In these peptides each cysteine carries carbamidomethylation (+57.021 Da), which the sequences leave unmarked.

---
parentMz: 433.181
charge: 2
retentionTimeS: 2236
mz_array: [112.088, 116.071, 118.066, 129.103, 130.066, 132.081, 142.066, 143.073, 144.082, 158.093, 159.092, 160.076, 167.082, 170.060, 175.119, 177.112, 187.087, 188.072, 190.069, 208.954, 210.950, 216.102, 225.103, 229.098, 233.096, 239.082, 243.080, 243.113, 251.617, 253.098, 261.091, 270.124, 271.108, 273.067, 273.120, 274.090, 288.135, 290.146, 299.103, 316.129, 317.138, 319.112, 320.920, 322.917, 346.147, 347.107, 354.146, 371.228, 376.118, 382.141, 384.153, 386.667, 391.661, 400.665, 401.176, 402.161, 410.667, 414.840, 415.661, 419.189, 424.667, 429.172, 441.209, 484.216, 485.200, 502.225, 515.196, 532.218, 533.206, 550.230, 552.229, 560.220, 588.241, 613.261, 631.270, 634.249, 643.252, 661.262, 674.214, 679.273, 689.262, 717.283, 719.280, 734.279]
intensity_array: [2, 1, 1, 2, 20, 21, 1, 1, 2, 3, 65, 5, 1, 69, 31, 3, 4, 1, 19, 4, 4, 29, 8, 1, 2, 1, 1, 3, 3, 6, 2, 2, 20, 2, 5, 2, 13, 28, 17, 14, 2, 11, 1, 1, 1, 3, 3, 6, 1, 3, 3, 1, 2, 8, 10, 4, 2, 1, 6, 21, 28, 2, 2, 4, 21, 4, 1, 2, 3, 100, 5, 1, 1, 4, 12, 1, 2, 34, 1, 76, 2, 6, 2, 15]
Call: WEMEDR
Confidence: secure
Share of listed intensity explained: 53%
Cleavages seen: 5 of 5
Organism: Homo sapiens
Neutral mass: 864.347 Da
Fragment ions: 112.088 (imm R-17), 158.093 (y1-17), 159.092 (imm W), 175.119 (y1), 233.096 (int EM-28), 243.080 (int EM-18), 261.091 (int EM), 273.120 (y2-17), 288.135 (a2), 290.146 (y2), 316.129 (b2), 376.118 (int MED), 401.176 (y3-18), 402.161 (y3-17), 419.189 (y3), 424.667 (precursor-17^2+), 532.218 (y4-18), 533.206 (y4-17), 550.230 (y4), 661.262 (y5-18), 679.273 (y5)

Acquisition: The sample originates from Homo sapiens. Enzyme used for proteolysis: trypsin. Fragmentation mode: HCD.